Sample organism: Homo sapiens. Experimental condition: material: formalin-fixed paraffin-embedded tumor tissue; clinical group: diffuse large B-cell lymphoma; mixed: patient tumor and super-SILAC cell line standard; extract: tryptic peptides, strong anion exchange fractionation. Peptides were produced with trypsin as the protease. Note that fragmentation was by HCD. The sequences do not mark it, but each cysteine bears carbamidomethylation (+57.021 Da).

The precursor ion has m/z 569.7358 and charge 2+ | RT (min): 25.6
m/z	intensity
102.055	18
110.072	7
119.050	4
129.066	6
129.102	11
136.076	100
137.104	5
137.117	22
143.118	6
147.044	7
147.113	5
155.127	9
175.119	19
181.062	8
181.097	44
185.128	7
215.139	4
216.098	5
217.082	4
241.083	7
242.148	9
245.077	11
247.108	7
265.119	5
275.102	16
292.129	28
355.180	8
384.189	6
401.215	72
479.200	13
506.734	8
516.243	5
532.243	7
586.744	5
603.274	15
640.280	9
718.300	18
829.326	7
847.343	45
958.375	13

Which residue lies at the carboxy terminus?
The residue is arginine (R).

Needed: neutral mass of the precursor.
1137.457 Da [(m/z − 1.00728) × 2].

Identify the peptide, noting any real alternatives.
YQEDSDPER
Assignment confidence: 0.99

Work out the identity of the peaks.
175.119 y1, 401.215 y3, 516.243 y4, 603.274 y5, 718.300 y6, 847.343 y7, 292.129 b2, 384.189 y3-NH3, 829.326 y7-H2O, 958.375 y8-NH3, 479.200 y8-H2O++, 275.102 b2-NH3, 217.082 internal-ED-CO, 245.077 internal-ED, 102.055 Imm-E, 136.076 Imm-Y